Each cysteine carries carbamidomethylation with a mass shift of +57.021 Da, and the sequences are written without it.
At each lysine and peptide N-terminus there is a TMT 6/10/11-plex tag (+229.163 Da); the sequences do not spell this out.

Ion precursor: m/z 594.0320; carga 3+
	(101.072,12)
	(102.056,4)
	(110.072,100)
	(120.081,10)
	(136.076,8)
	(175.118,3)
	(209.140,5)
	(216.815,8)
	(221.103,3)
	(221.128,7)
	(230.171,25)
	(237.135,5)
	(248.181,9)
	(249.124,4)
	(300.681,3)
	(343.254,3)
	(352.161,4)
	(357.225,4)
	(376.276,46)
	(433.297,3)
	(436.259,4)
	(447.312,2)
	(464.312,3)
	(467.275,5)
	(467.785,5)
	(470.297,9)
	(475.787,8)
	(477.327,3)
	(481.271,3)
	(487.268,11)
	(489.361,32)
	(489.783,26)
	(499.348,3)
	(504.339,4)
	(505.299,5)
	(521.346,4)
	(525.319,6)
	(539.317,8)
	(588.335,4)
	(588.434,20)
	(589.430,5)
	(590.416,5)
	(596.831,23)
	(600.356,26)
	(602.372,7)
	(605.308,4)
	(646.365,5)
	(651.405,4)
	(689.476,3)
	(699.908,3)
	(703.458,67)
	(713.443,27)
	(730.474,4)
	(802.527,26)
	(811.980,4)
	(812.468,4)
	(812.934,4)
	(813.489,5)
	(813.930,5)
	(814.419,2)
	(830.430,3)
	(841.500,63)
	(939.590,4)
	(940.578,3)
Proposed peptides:
#1 QEILQHVDVIK 99%
PTMs: only the fixed ones
Molecular formula: C75[13C]8H140N18[15N]2O22
Theoretical neutral mass: 1779.0660 Da
Mass error: +4.6 ppm
Explained intensity: 76%
Protein: ST8 alpha-N-acetyl-neuraminide alpha-2,8-sialyltransferase 3 (St8sia3, G3V8D0)
Species: Rattus norvegicus
Stretches of unproven order: Q1-E2
Peak annotations: 376.28 [y1] | 489.36 [y2] | 588.43 [y3] | 703.46 [y4] | 802.53 [y5] | 939.59 [y6] | 470.30 [y6²⁺] | 487.27 [b2] | 600.36 [b3] | 713.44 [b4] | 841.50 [b5] | 489.78 [b6²⁺] | 539.32 [b7²⁺] | 596.83 [b8²⁺] | 646.37 [b9²⁺] | 525.32 [y7-H2O²⁺] | 481.27 [b6-NH3²⁺] | 209.14 [internal HV-CO] | 237.14 [internal HV] | 352.16 [internal HVD] | 101.07 [imm. Q] | 102.06 [imm. E] | 110.07 [imm. H] | 230.17 [tag ion]

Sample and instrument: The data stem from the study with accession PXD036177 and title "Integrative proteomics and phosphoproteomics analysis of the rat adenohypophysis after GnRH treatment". The sample analysed here came from Rattus norvegicus. Protein digestion was performed with trypsin. Spectra from Q Exactive HF, fragmentation method HCD.